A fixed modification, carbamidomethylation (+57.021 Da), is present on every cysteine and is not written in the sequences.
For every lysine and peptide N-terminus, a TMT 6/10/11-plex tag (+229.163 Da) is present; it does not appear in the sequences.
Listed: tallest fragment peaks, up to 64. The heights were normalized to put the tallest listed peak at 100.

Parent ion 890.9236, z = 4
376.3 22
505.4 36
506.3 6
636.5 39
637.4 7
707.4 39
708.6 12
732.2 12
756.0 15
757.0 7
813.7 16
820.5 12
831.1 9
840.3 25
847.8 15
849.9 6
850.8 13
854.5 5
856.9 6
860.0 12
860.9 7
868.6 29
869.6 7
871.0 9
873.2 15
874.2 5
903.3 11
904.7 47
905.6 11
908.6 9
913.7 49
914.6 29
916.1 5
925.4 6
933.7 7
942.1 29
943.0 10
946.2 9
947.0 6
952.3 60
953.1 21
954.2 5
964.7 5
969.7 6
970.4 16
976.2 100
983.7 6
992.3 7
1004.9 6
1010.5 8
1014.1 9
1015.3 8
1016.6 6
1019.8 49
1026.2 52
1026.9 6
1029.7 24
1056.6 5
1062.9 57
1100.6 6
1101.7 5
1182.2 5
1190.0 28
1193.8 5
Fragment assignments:
1026.2 b(17)^2+
913.7 b(14)^2+
904.7 b(14)-H2O^2+
707.4 y(4)
636.5 y(3)
505.4 y(2)
868.6 y(14)^2+
942.1 b(15)^2+
376.3 y(1)
813.7 b(12)^2+
756.0 y(11)^2+
732.2 b(11)^2+
820.5 y(5)
708.6 y(4) M+1
637.4 y(3) M+1
856.9 b(13)^2+
983.7 y(6)
506.3 y(2) M+1
1182.2 b(20)^2+
916.1 y(15)-H2O^2+
Hits:
  NSM[Oxidation]HVDM[Oxidation]ADEAYSIGPAPSQQSYLAMEK | 90%
Modifications: oxidation on M3 and oxidation on M7
Precursor mass error: -0.6 ppm
Intensity explained: 40%
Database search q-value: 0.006
From protein: Methylcrotonoyl-CoA carboxylase subunit alpha, mitochondrial (Mccc1, Q99MR8)
Residues: 81-108
Species: Mus musculus
Precursor neutral mass: 3559.665 Da

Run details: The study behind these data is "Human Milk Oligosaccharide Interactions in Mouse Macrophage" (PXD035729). Species: Mus musculus. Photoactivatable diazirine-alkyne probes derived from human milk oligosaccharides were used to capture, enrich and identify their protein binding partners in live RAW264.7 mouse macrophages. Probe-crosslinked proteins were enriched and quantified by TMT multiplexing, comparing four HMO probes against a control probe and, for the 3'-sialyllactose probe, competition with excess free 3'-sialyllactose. Conditions of this sample: strain: RAW 264.7; material: macrophage cells; extract: streptavidin enrichment of probe-crosslinked proteins. Cleaved with trypsin. Frag. method: CID. MS2 resolution: low (0.5 m/z tolerance).